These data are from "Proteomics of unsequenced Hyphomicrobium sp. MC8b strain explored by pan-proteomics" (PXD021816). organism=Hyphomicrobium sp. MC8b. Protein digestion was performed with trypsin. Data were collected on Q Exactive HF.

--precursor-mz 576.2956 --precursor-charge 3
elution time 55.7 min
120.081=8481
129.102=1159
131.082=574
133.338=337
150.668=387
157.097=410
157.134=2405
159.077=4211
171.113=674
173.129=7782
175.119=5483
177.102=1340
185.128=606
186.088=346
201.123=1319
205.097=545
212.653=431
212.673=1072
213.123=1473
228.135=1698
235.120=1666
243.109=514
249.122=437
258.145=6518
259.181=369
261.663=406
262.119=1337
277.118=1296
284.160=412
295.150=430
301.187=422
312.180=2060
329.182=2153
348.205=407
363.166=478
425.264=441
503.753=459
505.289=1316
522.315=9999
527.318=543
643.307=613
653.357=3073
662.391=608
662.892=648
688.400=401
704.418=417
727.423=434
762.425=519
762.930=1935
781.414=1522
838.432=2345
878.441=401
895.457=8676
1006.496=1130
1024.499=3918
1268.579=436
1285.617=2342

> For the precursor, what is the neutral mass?
Mass (neutral) 1725.865 Da, computed as (m/z − 1.00728) × 3.

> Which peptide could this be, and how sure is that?
TGVAIGGFEGGQMPLHR
Est. probability: 99%

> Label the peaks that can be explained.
{"F immonium": 120.081, "GV-CO internal": 129.102, "a2": 131.082, "GV internal": 157.097, "AI-CO internal": 157.134, "b2": 159.077, "VA internal": 171.113, "y1": 175.119, "GF-CO internal": 177.102, "AI internal": 185.128, "GQ internal": 186.088, "GF internal": 205.097, "GVA internal": 228.135, "GGQ internal": 243.109, "FE-CO internal": 249.122, "b3": 258.145, "y4 2+": 261.663, "GGF internal": 262.119, "FE internal": 277.118, "y2-NH3": 295.150, "a4": 301.187, "y2": 312.180, "b4": 329.182, "PLH internal": 348.205, "y3": 425.264, "y9-H2O 2+": 503.753, "y4-NH3": 505.289, "y4": 522.315, "y12 2+": 643.307, "y5": 653.357, "y6": 781.414, "y7": 838.432, "y8": 895.457, "y9-H2O": 1006.496, "y9": 1024.499, "y12-NH3": 1268.579, "y12": 1285.617}

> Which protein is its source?
Large ribosomal subunit protein uL15 (rplO, A0A1I7NCR5, Hyphomicrobium facile), residues 42 to 58 (not unique: other genes encoding it, 1).